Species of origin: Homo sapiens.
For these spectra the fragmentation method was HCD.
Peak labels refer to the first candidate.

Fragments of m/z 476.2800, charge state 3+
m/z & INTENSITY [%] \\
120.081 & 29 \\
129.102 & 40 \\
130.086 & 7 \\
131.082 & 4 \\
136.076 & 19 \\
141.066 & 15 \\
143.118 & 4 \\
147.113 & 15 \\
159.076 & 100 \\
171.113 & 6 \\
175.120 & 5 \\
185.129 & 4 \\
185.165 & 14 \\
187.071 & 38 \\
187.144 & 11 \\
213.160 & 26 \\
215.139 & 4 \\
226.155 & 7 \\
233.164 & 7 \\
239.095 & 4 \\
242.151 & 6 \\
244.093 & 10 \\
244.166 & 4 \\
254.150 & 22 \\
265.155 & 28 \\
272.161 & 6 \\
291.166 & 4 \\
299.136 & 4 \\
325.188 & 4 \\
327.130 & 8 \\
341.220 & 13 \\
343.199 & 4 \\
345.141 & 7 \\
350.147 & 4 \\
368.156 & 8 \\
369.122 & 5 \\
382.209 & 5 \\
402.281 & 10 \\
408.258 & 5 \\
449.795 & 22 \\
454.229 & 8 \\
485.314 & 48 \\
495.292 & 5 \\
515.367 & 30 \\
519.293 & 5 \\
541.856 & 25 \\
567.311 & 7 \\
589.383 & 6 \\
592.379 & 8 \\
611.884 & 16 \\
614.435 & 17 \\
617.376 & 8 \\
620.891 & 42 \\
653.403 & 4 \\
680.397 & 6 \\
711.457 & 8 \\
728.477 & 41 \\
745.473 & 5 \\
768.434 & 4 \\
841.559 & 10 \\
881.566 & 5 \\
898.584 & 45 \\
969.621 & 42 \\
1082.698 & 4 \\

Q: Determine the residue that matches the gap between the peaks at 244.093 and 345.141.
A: Spacing 101.048 -> threonine (T), residue mass 101.048.

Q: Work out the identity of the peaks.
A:
728.477 → y6
841.559 → y7
898.584 → y8
449.795 → y8 2+
969.621 → y9
485.314 → y9 2+
1082.698 → y10
541.856 → y10 2+
592.379 → y11 2+
620.891 → y12 2+
187.071 → b2
244.093 → b3
345.141 → b4
711.457 → y6-NH3
881.566 → y8-NH3
611.884 → y12-H2O 2+
327.130 → b4-H2O
159.076 → a2
143.118 → int. GL-CO
171.113 → int. GL
185.129 → int. IA
185.165 → int. VL-CO
187.144 → int. TI-CO
213.160 → int. VL
215.139 → int. TI
242.151 → int. IAG
272.161 → int. GTI
343.199 → int. AGTI

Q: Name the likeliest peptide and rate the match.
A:
#1 DAGTIAGLN(deam)VLRII 99%

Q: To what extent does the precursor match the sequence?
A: With a calculated m/z of 476.2803, the error comes to -0.7 ppm.

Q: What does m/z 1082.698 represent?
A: The annotation at m/z 1082.698 is y10, which stands for the last 10 residues (IAGLNVLRII), charge 1+.

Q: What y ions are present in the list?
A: y6, y7, y8, y9, y10, y11 and y12.